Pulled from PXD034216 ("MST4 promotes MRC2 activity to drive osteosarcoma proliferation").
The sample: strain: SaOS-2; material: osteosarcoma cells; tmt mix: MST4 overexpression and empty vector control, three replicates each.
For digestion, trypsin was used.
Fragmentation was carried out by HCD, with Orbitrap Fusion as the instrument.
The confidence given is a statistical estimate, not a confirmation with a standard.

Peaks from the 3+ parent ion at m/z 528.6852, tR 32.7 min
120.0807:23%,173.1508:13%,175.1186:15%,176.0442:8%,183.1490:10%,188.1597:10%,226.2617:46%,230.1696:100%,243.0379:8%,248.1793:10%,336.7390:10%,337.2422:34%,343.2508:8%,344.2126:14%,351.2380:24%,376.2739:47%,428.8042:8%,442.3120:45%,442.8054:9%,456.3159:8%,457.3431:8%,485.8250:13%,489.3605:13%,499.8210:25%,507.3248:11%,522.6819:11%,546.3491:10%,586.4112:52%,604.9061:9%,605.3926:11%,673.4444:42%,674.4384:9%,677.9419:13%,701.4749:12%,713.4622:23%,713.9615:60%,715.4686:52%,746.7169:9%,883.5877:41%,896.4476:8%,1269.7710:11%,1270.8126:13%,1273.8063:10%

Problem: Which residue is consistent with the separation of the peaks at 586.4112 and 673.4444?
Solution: Measured gap 87.0332 versus residue mass 87.0320: a match to serine (S).

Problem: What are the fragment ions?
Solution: {"whole tag": 230.1696, "b1": 344.2126, "b2^2": 351.2380, "y1": 376.2739, "b4^2": 456.3159, "y2": 489.3605, "b5^2": 499.8210, "p-18^3": 522.6819, "y3": 586.4112, "y4": 673.4444, "b2": 701.4749, "y6": 883.5877}

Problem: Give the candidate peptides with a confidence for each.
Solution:
#1 [+229.1629]-NK[+229.1629]PLSPIK[+229.1629]: very strong, 99%

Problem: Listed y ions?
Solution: y1, y2, y3, y4 and y6.

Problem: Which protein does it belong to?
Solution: Replication factor C subunit 1 (RFC1, P35251), residues 152 to 159.